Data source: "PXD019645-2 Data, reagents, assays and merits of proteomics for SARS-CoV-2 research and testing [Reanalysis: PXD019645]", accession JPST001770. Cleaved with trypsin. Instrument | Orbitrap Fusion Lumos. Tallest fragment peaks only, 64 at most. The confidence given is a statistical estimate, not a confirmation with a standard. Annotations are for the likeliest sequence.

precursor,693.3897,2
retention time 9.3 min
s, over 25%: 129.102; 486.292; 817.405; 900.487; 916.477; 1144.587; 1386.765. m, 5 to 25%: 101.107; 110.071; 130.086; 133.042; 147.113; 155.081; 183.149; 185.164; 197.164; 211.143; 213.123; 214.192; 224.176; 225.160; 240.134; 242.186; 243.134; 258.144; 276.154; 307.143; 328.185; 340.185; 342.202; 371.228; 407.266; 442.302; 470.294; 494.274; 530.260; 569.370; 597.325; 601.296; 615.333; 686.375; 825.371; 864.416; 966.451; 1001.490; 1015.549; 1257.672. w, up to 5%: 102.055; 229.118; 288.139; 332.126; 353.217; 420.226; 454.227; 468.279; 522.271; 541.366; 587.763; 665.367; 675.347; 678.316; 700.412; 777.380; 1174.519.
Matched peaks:
  147.113 y(1) +K
  276.154 y(2) +E
  486.292 y(4) +PL
  615.333 y(5) +E
  686.375 y(6) +A
  817.405 y(7) +M
  916.477 y(8) +V
  1015.549 y(9) +V
  1144.587 y(10) +E
  1257.672 y(11) +I
  242.186 b(2) +KI
  371.228 b(3) +E
  470.294 b(4) +V
  569.370 b(5) +V
  700.412 b(6) +M
  900.487 b(8) +AE
  129.102 y(1)-H2O
  130.086 y(1)-NH3
  258.144 y(2)-H2O
  468.279 y(4)-H2O
  597.325 y(5)-H2O
  224.176 b(2)-H2O
  225.160 b(2)-NH3
  353.217 b(3)-H2O
  101.107 a(1)
  214.192 a(2)
  442.302 a(4)
  541.366 a(5)
  183.149 internal-PL-CO
  211.143 internal-PL
  229.118 internal-EV
  243.134 internal-IE
  328.185 internal-EVV
  332.126 internal-MAE
  340.185 internal-EPL
  342.202 internal-IEV
  102.055 imm. E
Top candidate: KIEVVMAEPLEK 0.99
Modifications: none; Formula: C62H108N14O19S; Calculated mass: 1384.7636 Da; Explained intensity: 72%; Bond coverage: 10 of 11; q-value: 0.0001; Precursor neutral mass: 1384.765 Da; Order not fixed by the main ion series: P9-L10